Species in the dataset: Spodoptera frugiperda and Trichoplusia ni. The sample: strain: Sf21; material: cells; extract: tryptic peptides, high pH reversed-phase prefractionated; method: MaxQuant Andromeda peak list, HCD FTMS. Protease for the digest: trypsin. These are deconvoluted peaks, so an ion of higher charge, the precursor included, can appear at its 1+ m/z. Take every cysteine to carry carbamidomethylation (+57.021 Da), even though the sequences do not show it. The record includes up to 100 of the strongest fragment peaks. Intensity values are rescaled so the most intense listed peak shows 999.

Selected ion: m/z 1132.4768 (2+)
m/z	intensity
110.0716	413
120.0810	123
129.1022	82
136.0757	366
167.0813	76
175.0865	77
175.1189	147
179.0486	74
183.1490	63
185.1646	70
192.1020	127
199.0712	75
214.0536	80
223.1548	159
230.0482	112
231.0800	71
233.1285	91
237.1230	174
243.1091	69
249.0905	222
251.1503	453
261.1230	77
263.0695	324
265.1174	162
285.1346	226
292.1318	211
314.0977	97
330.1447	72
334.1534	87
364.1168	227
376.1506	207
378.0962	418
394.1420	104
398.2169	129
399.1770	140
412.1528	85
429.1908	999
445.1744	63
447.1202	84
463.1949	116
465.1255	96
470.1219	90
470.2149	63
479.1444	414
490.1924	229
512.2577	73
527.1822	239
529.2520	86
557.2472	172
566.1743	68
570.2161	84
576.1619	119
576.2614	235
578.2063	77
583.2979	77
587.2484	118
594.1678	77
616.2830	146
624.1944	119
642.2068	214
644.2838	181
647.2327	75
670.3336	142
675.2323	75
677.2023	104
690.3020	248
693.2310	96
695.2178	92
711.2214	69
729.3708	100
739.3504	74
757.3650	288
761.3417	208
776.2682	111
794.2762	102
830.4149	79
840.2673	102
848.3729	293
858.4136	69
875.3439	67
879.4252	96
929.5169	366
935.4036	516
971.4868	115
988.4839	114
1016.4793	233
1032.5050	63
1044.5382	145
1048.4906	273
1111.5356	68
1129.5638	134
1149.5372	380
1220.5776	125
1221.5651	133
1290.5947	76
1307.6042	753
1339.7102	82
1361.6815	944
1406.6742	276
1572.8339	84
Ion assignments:
mz,ion
110.07,imm. H
120.08,imm. F
136.08,imm. Y
179.05,y1
237.12,a2
265.12,b2
292.13,y2
364.12,internal TM(ox)D
378.10,internal M(ox)DD
394.14,b3-18
398.22,internal FHL
399.18,internal NFH
412.15,b3
429.19,y3
465.13,internal M(ox)DDS
470.21,internal ANFH
479.14,internal TM(ox)DD
527.18,b4
576.26,y4
578.21,b5-64
624.19,b5-18
642.21,b5
690.30,y5
711.22,b6-18
761.34,y6
840.27,b7-18
848.37,y7
935.40,y8
1048.49,y9
1149.54,y10
1220.58,y11
1290.59,y12-17
1307.60,y12
1406.67,y13
First choice: YTM(ox)DDSEVSATLSSANFHLC
Posterior probability: 0.99
Alternatives: none found
PTMs: oxidation on M3
Theoretical neutral mass: 2262.9409 Da
Precursor mass error: -0.8 ppm
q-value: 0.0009
Protein: Mitochondrial import receptor subunit TOM40 homolog 1 (LOC118280699, A0A2H1WBQ1)
Position in protein: 208-227
Species: Spodoptera frugiperda
Precursor neutral mass: 2262.939 Da
Specificity: one end was not made by the enzyme
Stretches of unproven order: Y1-T2, S6-E7